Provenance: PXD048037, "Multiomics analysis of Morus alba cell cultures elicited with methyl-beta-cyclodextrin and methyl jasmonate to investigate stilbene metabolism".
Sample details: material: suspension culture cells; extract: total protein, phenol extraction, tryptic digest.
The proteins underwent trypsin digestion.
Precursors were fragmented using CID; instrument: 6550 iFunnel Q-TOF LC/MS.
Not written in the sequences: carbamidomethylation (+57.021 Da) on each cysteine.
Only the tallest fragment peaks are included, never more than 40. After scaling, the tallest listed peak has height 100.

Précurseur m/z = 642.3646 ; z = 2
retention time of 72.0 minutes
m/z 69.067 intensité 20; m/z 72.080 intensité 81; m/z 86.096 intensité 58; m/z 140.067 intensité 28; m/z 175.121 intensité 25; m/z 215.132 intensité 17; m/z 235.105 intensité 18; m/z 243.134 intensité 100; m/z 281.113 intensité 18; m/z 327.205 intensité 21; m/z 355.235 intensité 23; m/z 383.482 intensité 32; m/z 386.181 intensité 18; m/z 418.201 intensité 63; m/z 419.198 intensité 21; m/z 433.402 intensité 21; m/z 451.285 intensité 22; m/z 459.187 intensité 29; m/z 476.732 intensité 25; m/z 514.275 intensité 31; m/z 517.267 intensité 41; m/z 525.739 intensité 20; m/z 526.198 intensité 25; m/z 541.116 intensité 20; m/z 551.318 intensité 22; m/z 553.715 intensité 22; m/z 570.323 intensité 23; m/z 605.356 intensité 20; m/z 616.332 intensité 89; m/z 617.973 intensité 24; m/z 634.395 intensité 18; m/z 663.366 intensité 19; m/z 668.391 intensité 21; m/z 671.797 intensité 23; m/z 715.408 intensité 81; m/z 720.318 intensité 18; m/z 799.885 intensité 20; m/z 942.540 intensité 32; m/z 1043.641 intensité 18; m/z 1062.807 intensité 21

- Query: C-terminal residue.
  Arginine (R).

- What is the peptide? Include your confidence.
  1. ELVNLVVVAGDR [90%]

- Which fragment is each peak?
  72.080,imm. V
86.096,imm. L/I
175.121,y(1)
243.134,b(2)
418.201,y(4)
517.267,y(5)
551.318,b(5)-H2O
616.332,y(6)
668.391,b(6)
715.408,y(7)
942.540,y(9)